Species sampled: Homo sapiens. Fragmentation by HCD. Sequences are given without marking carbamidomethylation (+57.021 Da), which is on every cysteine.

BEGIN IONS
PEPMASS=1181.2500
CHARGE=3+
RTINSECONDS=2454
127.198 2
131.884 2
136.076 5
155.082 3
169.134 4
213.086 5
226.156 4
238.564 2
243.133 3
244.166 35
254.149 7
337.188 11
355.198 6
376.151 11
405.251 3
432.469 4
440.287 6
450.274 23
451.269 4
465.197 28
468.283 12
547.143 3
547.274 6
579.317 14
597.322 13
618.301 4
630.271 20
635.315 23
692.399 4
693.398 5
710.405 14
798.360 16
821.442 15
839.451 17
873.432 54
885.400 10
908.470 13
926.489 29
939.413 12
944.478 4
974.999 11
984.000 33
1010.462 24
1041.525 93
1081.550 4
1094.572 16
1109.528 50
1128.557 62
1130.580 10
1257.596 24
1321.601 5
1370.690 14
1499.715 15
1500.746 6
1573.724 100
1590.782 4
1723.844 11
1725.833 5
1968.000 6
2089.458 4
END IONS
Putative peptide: (+43.01)-KFGAYMQVHIQNDGPVTIELESPAPGTATSDPK
Confidence: leaning
Next best: K(+43.01)FGAYMQVHIQNDGPVTIELESPAPGTATSDPK, doubtful
These differ only in where the modification sits.
From protein: D-aminoacyl-tRNA deacylase 1 (DTD1, Q8TEA8)
Residues: 126-158
Organism: Homo sapiens
Observed mass: 3540.728 Da
Identified fragments for the first candidate: 136.08: immonium Y | 226.16: y2-18 | 244.17: y2 | 254.15: internal-GPV | 355.20: internal-GPVT | 547.27: y5 | 618.30: y6 | 873.43: y9 | 944.48: y10 | 975.00: y20-18^2 | 984.00: y20^2 | 1041.53: y11 | 1128.56: y12 | 1257.60: y13 | 1370.69: y14 | 1499.72: y15